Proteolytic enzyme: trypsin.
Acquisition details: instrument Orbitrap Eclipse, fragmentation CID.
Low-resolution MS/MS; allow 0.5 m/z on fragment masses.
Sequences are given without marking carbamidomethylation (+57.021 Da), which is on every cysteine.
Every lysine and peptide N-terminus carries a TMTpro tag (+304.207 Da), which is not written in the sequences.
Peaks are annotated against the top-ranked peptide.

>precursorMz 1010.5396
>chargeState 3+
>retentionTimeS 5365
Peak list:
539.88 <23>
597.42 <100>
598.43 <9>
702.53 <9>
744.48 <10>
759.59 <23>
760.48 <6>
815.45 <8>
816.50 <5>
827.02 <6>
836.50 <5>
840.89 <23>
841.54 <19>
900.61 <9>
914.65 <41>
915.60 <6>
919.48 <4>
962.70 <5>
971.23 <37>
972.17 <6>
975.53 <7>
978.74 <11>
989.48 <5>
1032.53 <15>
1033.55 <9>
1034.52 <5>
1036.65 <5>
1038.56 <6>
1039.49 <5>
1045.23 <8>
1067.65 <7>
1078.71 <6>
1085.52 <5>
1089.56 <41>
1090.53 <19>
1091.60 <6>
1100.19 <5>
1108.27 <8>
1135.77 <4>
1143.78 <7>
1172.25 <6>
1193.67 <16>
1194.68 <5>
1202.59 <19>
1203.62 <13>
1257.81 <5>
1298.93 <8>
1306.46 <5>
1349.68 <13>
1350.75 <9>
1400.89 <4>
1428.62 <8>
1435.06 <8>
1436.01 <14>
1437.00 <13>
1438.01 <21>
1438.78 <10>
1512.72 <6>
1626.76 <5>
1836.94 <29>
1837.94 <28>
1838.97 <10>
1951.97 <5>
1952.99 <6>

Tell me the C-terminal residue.
Arginine (R)

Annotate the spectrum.
744.48 y8; 815.45 y9; 975.53 y10; 1032.53 y11; 1089.56 y12; 1202.59 y13; 1349.68 y14; 1512.72 y15; 1626.76 y16; 1836.94 y18; 1951.97 y19; 1078.71 b4; 539.88 b4^2; 1193.67 b5; 597.42 b5^2; 702.53 b7^2; 759.59 b8^2; 840.89 b9^2; 914.65 b10^2; 971.23 b11^2; 1108.27 b14^2; 1143.78 b15^2; 1172.25 b16^2; 816.50 y9 M+1; 1033.55 y11 M+1; 1090.53 y12 M+1; 1194.68 b5 M+1; 1203.62 y13 M+1; 1350.75 y14 M+1; 1837.94 y18 M+1; 1952.99 y19 M+1

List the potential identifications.
EKPDDPLNYFLGGCAGGLTLGAR
ID confidence: very strong

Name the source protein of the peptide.
NADH dehydrogenase [ubiquinone] 1 alpha subcomplex subunit 11 (NDUFA11, Q86Y39), residues 82 to 104.

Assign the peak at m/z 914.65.
That's b10^2 at m/z 914.65, in other words the first 10 residues (EKPDDPLNYF), charge 2+.

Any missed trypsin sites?
No.

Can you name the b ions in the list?
b4, b5, b7, b8, b9, b10, b11, b14, b15 and b16.